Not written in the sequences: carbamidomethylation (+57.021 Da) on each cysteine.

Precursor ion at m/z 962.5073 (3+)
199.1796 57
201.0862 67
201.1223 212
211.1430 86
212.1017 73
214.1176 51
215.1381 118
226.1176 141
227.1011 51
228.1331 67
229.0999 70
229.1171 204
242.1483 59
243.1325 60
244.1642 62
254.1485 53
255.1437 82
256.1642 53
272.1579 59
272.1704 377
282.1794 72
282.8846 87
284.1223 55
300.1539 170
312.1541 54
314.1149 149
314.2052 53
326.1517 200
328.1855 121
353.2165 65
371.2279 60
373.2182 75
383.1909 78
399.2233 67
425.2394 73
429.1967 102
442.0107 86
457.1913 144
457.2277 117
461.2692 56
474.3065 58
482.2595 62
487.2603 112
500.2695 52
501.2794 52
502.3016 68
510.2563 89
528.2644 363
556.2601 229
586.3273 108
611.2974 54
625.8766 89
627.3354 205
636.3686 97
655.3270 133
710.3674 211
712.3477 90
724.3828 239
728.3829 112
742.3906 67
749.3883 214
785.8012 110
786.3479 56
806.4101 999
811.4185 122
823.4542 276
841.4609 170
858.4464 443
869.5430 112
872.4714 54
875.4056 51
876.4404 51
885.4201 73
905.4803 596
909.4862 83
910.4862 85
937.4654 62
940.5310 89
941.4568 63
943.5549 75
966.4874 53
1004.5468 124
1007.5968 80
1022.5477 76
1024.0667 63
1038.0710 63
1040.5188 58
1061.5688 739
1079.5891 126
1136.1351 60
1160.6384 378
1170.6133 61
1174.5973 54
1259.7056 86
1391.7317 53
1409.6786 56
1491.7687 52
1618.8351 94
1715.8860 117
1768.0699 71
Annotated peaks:
- y2 +PR, 272.1704
- y3 +T, 373.2182
- y4 +N, 487.2603
- y5 +V, 586.3273
- y6 +Y, 749.3883
- y7 +G, 806.4101
- y8 +V, 905.4803
- y9 +V, 1004.5468
- y10 +G, 1061.5688
- y11 +V, 1160.6384
- y12 +V, 1259.7056
- y15 +PMM, 1618.8351
- y16 +P, 1715.8860
- y16 2+, 858.4464
- b2 +EV, 229.1171
- b3 +V, 328.1855
- b4 +E, 457.2277
- b5 +A, 528.2644
- b6 +V, 627.3354
- b7 +T, 728.3829
- b8 +I, 841.4609
- b9 +V, 940.5310
- b11 +ET, 1170.6133
- y2-NH3, 255.1437
- b5-H2O, 510.2563
- b7-H2O, 710.3674
- b8-H2O, 823.4542
- a2, 201.1223
- a5, 500.2695
- internal EA, 201.0862
- internal VN, 214.1176
- internal TI, 215.1381
- internal PM, 229.0999
- internal AVT-H2O, 254.1485
- internal VVG, 256.1642
- internal AVT, 272.1579
- internal VEA, 300.1539
- internal VTI, 314.2052
- internal PPM, 326.1517
- internal VVEA, 399.2233
- internal PPMM, 457.1913
- internal PPMMV, 556.2601
- internal PPMMVV, 655.3270
Hits:
1. EVVEAVTIVETPPMMVVGVVGYVNTPR: firm, 99%
Modifications: none | Elemental formula: C129H213N31O39S2 | Mass error: -2.7 ppm | Share of listed intensity explained: 66% | Bonds covered: 21 of 26 | From protein: Large ribosomal subunit protein uL3 (RPL3, A0A671X145) | Protein positions: 83-109

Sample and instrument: Taxonomy: Sparus aurata. Sample details: material: skin mucus; treatment: hypoxia. Protein cleavage by trypsin. Recorded on Q Exactive.